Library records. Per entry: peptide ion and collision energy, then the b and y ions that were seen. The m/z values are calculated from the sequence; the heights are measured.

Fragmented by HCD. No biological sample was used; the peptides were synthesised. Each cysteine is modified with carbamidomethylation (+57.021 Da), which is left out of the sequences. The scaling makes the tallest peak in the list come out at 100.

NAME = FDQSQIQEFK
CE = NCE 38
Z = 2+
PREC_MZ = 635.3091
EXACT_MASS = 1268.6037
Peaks
147.1128 | 57 [y1]
263.1026 | 53 [b2]
294.1812 | 100 [y2]
391.1612 | 19 [b3]
423.2238 | 38 [y3]
478.1932 | 7 [b4]
551.2824 | 47 [y4]
606.2518 | 3 [b5]
664.3665 | 40 [y5]
792.4250 | 11 [y6]
879.4570 | 39 [y7]
1007.5156 | 7 [y8]
1122.5426 | 9 [y9]

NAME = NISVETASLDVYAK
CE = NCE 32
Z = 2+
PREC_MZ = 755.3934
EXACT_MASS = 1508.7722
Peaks
147.1128 | 37 [y1]
218.1499 | 15 [y2]
228.1343 | 82 [b2]
315.1663 | 26 [b3]
381.2133 | 33 [y3]
480.2816 | 31 [y4]
595.3086 | 29 [y5]
708.3926 | 18 [y6]
795.4247 | 46 [y7]
866.4618 | 37 [y8]
967.5095 | 58 [y9]
1096.5521 | 74 [y10]
1195.6205 | 32 [y11]
1282.6525 | 100 [y12]

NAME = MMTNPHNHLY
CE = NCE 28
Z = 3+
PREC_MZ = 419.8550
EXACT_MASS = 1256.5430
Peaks
182.0812 | 55 [y1]
263.0883 | 19 [b2]
295.1652 | 39 [y2]
342.1666 | 22 [y5^2]
364.1359 | 3 [b3]
390.6930 | 96 [y6^2]
413.6704 | 1 [b7^2]
432.2242 | 13 [y3]
447.7145 | 39 [y7^2]
478.1789 | 2 [b4]
482.1998 | 21 [b8^2]
498.2383 | 78 [y8^2]
538.7419 | 2 [b9^2]
546.2671 | 31 [y4]
563.7585 | 100 [y9^2]
683.3260 | 26 [y5]
712.2905 | 2 [b6]
780.3787 | 96 [y6]
826.3334 | 3 [b7]
894.4217 | 15 [y7]
963.3924 | 4 [b8]
995.4694 | 12 [y8]

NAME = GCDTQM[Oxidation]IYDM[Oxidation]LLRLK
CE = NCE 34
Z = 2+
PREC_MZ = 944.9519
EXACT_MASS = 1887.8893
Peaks
147.1128 | 50 [y1]
218.0594 | 79 [b2]
260.1969 | 21 [y2]
333.0863 | 59 [b3]
416.2980 | 74 [y3]
434.1340 | 57 [b4]
529.3820 | 38 [y4]
562.1926 | 21 [b5]
642.4661 | 38 [y5]
709.2280 | 26 [b6]
789.5015 | 52 [y6]
822.3121 | 10 [b7]
836.4258 | 7 [y13^2]
904.5284 | 52 [y7]
1067.5918 | 100 [y8]
1180.6759 | 41 [y9]
1455.7698 | 14 [y11]

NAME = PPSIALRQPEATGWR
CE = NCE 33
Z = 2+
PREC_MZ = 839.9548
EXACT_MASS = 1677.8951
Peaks
175.1190 | 100 [y1]
195.1128 | 9 [b2]
282.1448 | 17 [b3]
395.2289 | 17 [b4]
418.2197 | 17 [y3]
466.2660 | 26 [b5]
579.3501 | 22 [b6]
590.3045 | 78 [y5]
642.8440 | 9 [y11^2]
735.4512 | 35 [b7]
742.9020 | 17 [y13^2]
752.8990 | 13 [b14^2]
791.4285 | 48 [y14^2]
816.3999 | 74 [y7]
863.5098 | 13 [b8]
944.4584 | 52 [y8]
1089.6051 | 48 [b10]
1504.7906 | 26 [b14]

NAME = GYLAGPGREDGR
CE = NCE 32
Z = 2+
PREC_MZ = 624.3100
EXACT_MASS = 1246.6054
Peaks
175.1190 | 5 [y1]
221.0921 | 14 [b2]
232.1404 | 100 [y2]
334.1761 | 15 [b3]
347.1674 | 6 [y3]
393.6963 | 3 [y7^2]
405.2133 | 2 [b4]
422.2070 | 5 [y8^2]
457.7256 | 5 [y9^2]
476.2100 | 2 [y4]
514.2676 | 5 [y10^2]
595.7993 | 1 [y11^2]
616.3090 | 3 [b7]
772.4100 | 1 [b8]
843.4067 | 2 [y8]
901.4526 | 2 [b9]
914.4438 | 1 [y9]
1016.4796 | 41 [b10]
1073.5011 | 2 [b11]

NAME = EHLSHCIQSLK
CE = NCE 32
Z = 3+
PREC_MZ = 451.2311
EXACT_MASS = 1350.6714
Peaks
147.1128 | 100 [y1]
260.1969 | 18 [y2]
267.1088 | 67 [b2]
302.6455 | 7 [b5^2]
347.2289 | 44 [y3]
380.1928 | 17 [b3]
382.6609 | 19 [b6^2]
439.2029 | 33 [b7^2]
443.2342 | 46 [y7^2]
475.2875 | 32 [y4]
486.7502 | 50 [y8^2]
503.2322 | 14 [b8^2]
543.2922 | 26 [y9^2]
588.3715 | 49 [y5]
604.2838 | 10 [b5]
748.4022 | 67 [y6]
764.3145 | 10 [b6]
877.3985 | 7 [b7]
972.4931 | 7 [y8]

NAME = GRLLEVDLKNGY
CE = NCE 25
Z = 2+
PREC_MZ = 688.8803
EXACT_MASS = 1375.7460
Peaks
353.1456 | 20 [y3]
481.2405 | 20 [y4]
569.3406 | 20 [b5]
569.8326 | 70 [b10^2]
594.3246 | 50 [y5]
598.3433 | 50 [b11^2]
668.4090 | 20 [b6]
783.4359 | 100 [b7]
896.5200 | 70 [b8]
1024.6150 | 60 [b9]

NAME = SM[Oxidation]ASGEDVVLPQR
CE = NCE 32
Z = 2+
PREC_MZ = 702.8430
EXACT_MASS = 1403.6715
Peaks
175.1190 | 10 [y1]
235.0747 | 56 [b2]
303.1775 | 2 [y2]
306.1118 | 23 [b3]
393.1439 | 7 [b4]
400.2303 | 100 [y3]
450.1653 | 2 [b5]
513.3143 | 46 [y4]
579.2079 | 4 [b6]
612.3828 | 37 [y5]
694.2349 | 5 [b7]
711.4512 | 30 [y6]
793.3033 | 5 [b8]
826.4781 | 38 [y7]
892.3717 | 3 [b9]
955.5208 | 14 [y8]
1012.5422 | 52 [y9]
1099.5742 | 58 [y10]
1170.6113 | 85 [y11]

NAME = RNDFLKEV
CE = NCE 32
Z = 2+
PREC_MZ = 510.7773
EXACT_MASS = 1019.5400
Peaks
118.0863 | 12 [y1]
247.1288 | 2 [y2]
375.2238 | 8 [y3]
386.1783 | 36 [b3]
387.7165 | 2 [b6^2]
452.2378 | 71 [b7^2]
533.2466 | 42 [b4]
646.3307 | 100 [b5]
774.4257 | 57 [b6]
903.4683 | 5 [b7]

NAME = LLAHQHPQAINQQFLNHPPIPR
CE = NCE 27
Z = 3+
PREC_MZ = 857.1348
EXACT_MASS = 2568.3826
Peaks
272.1717 | 25 [y2]
435.2714 | 8 [b4]
482.3085 | 17 [y4]
498.7723 | 8 [b9^2]
563.3300 | 25 [b5]
579.3613 | 100 [y5]
676.3651 | 8 [b12^2]
700.3889 | 33 [b6]
716.4202 | 17 [y6]
740.3944 | 17 [b13^2]
813.9286 | 17 [b14^2]
830.4631 | 17 [y7]
870.4706 | 8 [b15^2]
927.4921 | 17 [b16^2]
935.5078 | 50 [y16^2]
943.5472 | 8 [y8]
996.0215 | 42 [b17^2]
996.5374 | 42 [b9]
1004.0372 | 25 [y17^2]
1090.6156 | 17 [y9]
1149.6163 | 8 [b20^2]

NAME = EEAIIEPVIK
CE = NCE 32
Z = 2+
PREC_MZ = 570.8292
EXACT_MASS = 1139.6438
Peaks
147.1128 | 8 [y1]
259.0925 | 32 [b2]
260.1969 | 17 [y2]
330.1296 | 22 [b3]
443.2137 | 6 [b4]
456.3181 | 86 [y4]
585.3607 | 34 [y5]
698.4447 | 100 [y6]
811.5287 | 27 [y7]
882.5659 | 38 [y8]

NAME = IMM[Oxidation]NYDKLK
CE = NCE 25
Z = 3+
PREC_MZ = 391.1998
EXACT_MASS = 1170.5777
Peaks
147.1128 | 13 [y1]
245.1318 | 3 [b2]
260.1969 | 7 [y2]
333.6947 | 1 [y5^2]
388.2918 | 8 [y3]
390.7162 | 2 [y6^2]
392.1672 | 1 [b3]
464.2339 | 38 [y7^2]
503.3188 | 9 [y4]
506.2101 | 2 [b4]
529.7541 | 100 [y8^2]
666.3821 | 7 [y5]
780.4250 | 21 [y6]
912.3954 | 3 [b7]
927.4604 | 4 [y7]

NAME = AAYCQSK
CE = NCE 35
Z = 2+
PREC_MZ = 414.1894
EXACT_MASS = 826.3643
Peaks
143.0815 | 38 [b2]
147.1128 | 14 [y1]
234.1448 | 30 [y2]
343.1523 | 10 [y5^2]
362.2034 | 24 [y3]
522.2341 | 100 [y4]
685.2974 | 70 [y5]
756.3345 | 20 [y6]